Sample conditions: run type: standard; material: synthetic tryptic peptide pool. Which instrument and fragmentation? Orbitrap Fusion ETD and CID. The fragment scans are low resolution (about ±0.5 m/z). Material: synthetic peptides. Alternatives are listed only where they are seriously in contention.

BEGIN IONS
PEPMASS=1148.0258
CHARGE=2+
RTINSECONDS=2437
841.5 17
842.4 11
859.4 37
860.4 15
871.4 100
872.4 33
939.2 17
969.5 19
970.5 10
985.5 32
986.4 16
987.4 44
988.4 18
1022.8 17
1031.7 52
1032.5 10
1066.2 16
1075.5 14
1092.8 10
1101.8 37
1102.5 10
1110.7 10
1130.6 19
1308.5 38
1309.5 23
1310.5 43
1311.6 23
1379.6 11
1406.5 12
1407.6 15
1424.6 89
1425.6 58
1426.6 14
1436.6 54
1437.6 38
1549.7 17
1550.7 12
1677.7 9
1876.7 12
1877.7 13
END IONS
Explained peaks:
y11: 871.4
y12 +N: 985.5
y14 +C(cam)Y: 1308.5
y15 +A: 1379.6
y16 +G: 1436.6
y17 +L: 1549.7
y19 +GA: 1677.7
b9: 859.4
b11 +GA: 987.4
b13 +C(cam)Y: 1310.5
b14 +N: 1424.6
b19: 1876.7
b9-H2O: 841.5
b11-H2O: 969.5
b14-H2O: 1406.5
b14-NH3: 1407.6
b9 13C: 860.4
y11 13C: 872.4
y12 13C: 986.4
b11 13C: 988.4
y14 13C: 1309.5
b13 13C: 1311.6
b14 13C: 1425.6
y16 13C: 1437.6
y17 13C: 1550.7
b19 13C: 1877.7
Putative IDs:
1. TSPGQFGALGAC(cam)YNPGGQLGGASAG (90%)
Chemical formula: C97H147N29O34S; Monoisotopic mass: 2294.0386 Da; Error: -0.7 ppm; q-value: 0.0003; Peptide ends: one end was not made by the enzyme; Residues whose order the peaks leave open: T1-F6, G7-A8, C12-Y13, P15-L19, G20-G25